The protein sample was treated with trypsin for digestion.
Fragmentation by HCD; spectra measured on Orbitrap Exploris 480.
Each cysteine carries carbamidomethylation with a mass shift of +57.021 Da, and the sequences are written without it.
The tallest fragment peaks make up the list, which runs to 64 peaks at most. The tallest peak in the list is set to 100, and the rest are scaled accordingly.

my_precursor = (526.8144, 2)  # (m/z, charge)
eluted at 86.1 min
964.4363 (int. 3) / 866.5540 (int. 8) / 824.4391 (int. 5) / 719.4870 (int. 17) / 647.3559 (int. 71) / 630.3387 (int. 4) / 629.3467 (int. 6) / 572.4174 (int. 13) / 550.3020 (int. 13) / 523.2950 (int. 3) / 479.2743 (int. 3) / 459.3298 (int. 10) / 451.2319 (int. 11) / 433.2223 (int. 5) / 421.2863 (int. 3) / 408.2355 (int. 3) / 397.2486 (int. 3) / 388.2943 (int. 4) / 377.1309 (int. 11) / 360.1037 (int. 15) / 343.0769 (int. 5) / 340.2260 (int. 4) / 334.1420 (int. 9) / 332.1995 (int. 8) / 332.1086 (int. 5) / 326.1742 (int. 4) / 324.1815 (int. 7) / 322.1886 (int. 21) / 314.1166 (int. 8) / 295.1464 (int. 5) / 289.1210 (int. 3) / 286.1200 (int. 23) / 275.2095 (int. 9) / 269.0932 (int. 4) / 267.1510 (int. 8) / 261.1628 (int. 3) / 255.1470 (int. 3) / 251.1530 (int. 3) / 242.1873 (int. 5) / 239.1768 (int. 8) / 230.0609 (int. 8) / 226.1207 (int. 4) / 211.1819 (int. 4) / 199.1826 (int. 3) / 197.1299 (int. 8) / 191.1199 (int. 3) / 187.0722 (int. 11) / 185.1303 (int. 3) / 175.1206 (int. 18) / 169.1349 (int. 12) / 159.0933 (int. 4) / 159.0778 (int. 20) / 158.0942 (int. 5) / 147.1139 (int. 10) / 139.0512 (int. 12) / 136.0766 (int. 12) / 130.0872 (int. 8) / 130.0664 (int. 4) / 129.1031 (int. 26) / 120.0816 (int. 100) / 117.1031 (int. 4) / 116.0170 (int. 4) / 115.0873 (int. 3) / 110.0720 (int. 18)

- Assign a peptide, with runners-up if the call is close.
  DAFFIALKK
Estimated confidence: high

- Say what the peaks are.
  120.0816 [Imm-F], 129.1031 [y1-H2O+], 159.0778 [a2+], 719.4870 [y6+], 572.4174 [y5+], 187.0722 [b2+], 147.1139 [y1+], 459.3298 [y4+], 334.1420 [b3+], 275.2095 [y2+], 332.1995 [int(FIA)], 130.0872 [y1-NH3+], 866.5540 [y7+], 388.2943 [y3+]

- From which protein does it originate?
  Transmembrane protein 214 (A0A8R1WLS5), residues 548 to 556; it is shared, with other genes numbering 1.